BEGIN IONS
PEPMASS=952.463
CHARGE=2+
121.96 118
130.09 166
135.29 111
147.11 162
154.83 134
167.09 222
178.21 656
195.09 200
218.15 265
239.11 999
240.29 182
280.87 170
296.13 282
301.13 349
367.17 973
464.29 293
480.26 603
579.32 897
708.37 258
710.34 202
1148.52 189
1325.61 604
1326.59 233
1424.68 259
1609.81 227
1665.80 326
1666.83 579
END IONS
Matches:
  THGALVELNC(cam)ETDFVAK (confidence 99%)
Calculated mass: 1902.9146 Da | Share of listed intensity explained: 67% | Bond coverage: 10 of 16 | Protein's organism: Trichoplusia ni | Neutral mass: 1902.911 Da | Order not shown by the fragments: T1-H2, L8-T12, F14-V15
Annotation: 239.11 = b2 | 367.17 = b4 | 579.32 = b6 | 1325.61 = b12 | 480.26 = b5 | 1665.80 = y15 | 464.29 = y4 | 296.13 = b3 | 218.15 = y2 | 1424.68 = y12 | 708.37 = b7 | 167.09 = int. HG-CO | 195.09 = int. HG | 130.09 = y1-NH3 | 147.11 = y1

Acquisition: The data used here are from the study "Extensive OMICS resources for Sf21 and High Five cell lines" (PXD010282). The study's record names Spodoptera frugiperda and Trichoplusia ni. Experimental condition: strain: High Five; material: cells; extract: tryptic peptides, high pH reversed-phase prefractionated; method: MaxQuant Andromeda peak list, HCD FTMS. The proteins were cleaved with trypsin. Processing: isotope clusters collapsed and converted to charge 1; other peaks left as measured.